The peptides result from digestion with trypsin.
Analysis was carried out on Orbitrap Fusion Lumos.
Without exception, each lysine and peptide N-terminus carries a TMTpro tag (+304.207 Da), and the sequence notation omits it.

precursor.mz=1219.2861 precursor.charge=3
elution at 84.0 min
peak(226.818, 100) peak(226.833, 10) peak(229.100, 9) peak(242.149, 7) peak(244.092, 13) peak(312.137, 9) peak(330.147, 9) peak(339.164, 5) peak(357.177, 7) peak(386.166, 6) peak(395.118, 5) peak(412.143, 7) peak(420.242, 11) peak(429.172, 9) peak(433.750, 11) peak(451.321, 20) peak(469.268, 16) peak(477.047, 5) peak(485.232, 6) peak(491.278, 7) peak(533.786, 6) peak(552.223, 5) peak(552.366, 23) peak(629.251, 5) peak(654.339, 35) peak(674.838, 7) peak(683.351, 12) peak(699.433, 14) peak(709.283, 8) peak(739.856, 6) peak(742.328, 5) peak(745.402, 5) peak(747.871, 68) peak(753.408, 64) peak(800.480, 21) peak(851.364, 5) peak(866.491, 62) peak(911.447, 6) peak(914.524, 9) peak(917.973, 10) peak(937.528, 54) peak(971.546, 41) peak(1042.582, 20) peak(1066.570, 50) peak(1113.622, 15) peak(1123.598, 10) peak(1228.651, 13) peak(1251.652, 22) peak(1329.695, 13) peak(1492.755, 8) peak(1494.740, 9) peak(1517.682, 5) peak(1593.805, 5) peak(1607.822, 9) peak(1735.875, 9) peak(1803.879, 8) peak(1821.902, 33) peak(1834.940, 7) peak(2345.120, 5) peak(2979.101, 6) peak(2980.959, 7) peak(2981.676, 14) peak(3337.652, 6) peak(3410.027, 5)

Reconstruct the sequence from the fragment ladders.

The 3+ precursor at m/z 1219.2861 corresponds to a neutral mass of 3654.836 Da.

y series, C-terminal residue first, counted from water plus a proton (19.018):
y1 451.321: +432.303 = K(+304.21)
y2 552.366: +101.045 = T
y3 699.433: +147.067 = F
y4 800.480: +101.047 = T
y5 914.524: +114.044 = N
y6 971.546: +57.022 = G
y7 1042.582: +71.036 = A
y8 1113.622: +71.040 = A
y9 1228.651: +115.029 = D
y10 1329.695: +101.044 = T
y11 1492.755: +163.060 = Y
y12 1593.805: +101.050 = T
y14 1821.902: +228.097 = a mass that would fit D + L/I, or E + V, or M + P, or N + N
Going from the last y ion to the whole peptide (MH+): 1833.94 = a gap of unknown composition

b-ion ladder, read starting at the N-terminus, from a single proton (1.007):
b1 420.242: +419.235 = D with the terminal +304.21
b2 491.278: +71.036 = A
b3 654.339: +163.061 = Y
b4 753.408: +99.069 = V
b5 866.491: +113.083 = L/I
b6 937.528: +71.037 = A
b7 1066.570: +129.042 = E
b8 1123.598: +57.028 = G
b9 1251.652: +128.054 = Q
b11 1494.740: +243.088 = a mass that would fit D + Q, or E + N, or G + W
b12 1607.822: +113.082 = L/I
b13 1735.875: +128.053 = Q
b14 1834.940: +99.065 = V

What the steps support is DAYVLAEGQ[243.088 Da]LQV[228.097 Da]TYTDAAGNTFTK; they leave the rest open. L is written for L/I.

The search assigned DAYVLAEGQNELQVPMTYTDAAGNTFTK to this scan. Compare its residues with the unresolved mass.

- NE: calculated 243.086, observed 243.088
- PM: calculated 228.093, observed 228.097
Total: 3654.837 Da calculated, 3654.836 Da from the precursor.

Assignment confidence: very high
Annotated peaks: 229.100 is internal-PM, 242.149 is internal-LQ, 244.092 is internal-NE, 312.137 is internal-PMT-H2O, 330.147 is internal-PMT, 339.164 is internal-NEL-H2O, 357.177 is internal-NEL, 386.166 is internal-AEGQ, 420.242 is b1, 429.172 is internal-EGQN, 451.321 is y1, 485.232 is internal-QNEL, 491.278 is b2, 552.366 is y2, 654.339 is b3, 699.433 is y3, 709.283 is internal-PMTYTD, 753.408 is b4, 800.480 is y4, 866.491 is b5, 911.447 is y14++, 914.524 is y5, 937.528 is b6, 971.546 is y6, 1042.582 is y7, 1066.570 is b7, 1113.622 is y8, 1123.598 is b8, 1228.651 is y9, 1251.652 is b9, 1329.695 is y10, 1492.755 is y11, 1494.740 is b11, 1593.805 is y12, 1607.822 is b12, 1735.875 is b13, 1803.879 is y14-H2O, 1821.902 is y14, 1834.940 is b14